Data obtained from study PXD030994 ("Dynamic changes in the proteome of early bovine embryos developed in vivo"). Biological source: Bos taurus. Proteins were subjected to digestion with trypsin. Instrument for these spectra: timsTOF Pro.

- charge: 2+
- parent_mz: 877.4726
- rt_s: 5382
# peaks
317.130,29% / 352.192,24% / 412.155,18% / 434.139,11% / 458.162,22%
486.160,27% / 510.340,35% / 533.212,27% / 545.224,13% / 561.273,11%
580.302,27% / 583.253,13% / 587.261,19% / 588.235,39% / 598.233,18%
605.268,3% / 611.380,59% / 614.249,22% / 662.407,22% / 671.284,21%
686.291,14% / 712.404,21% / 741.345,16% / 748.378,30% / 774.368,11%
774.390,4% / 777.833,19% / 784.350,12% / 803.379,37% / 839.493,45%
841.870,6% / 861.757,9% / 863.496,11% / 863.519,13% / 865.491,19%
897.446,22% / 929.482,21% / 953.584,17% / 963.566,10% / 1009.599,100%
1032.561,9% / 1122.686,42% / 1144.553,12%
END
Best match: GVC[Carbamidomethyl]DTVLGLLDTHLIK
How sure: 90%
Chemical formula: C77H132N20O24S | Precursor error: -7.8 ppm | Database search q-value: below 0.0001 | Species: Bos taurus | Order not fixed by the main ion series: G1-C3, D4-T5, G8-L9, L10-D11, H13-K16
Ions assigned: 510.34 y4 | 611.38 y5 | 839.49 y7 | 1009.60 y9 | 1122.69 y10 | 317.13 b3 | 533.21 b5 | 614.25 b6-H2O | 784.35 b8-H2O | 897.45 b9-H2O